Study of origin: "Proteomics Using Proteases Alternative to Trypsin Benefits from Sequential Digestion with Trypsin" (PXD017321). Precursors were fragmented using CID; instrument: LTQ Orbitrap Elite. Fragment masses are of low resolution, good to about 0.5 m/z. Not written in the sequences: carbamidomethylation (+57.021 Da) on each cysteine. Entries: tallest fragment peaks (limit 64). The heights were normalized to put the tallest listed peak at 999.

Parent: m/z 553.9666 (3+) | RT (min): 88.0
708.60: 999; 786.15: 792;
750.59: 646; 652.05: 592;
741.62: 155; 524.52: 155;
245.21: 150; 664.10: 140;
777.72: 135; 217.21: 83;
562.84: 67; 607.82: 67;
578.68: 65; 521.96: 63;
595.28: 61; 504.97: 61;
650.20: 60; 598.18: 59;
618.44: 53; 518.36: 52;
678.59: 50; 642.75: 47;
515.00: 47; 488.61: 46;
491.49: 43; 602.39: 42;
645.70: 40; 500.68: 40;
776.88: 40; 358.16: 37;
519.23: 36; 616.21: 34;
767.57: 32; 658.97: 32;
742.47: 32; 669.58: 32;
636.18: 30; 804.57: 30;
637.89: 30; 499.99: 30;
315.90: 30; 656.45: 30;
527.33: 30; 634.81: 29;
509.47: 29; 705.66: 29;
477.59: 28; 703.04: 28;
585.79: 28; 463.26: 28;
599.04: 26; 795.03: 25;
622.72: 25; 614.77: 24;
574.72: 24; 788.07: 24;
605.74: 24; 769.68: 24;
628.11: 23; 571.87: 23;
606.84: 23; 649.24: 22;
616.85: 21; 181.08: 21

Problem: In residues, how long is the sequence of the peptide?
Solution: 14 residues.

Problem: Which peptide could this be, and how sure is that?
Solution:
1. DEIFLWKRNSPLAA 99%

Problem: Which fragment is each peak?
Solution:
a2	217.21
b2	245.21
b3	358.16
b13+++	524.52
b5	618.44
y11++	652.05
y12++	708.60
b12-H2O++	741.62
b12++	750.59
b13++	786.15
b6	804.57

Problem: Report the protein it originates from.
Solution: Putative coatomer subunit alpha (SPBPJ4664.04, Q96WV5), residues 904 to 917.

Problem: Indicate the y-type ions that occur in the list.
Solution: y11 and y12.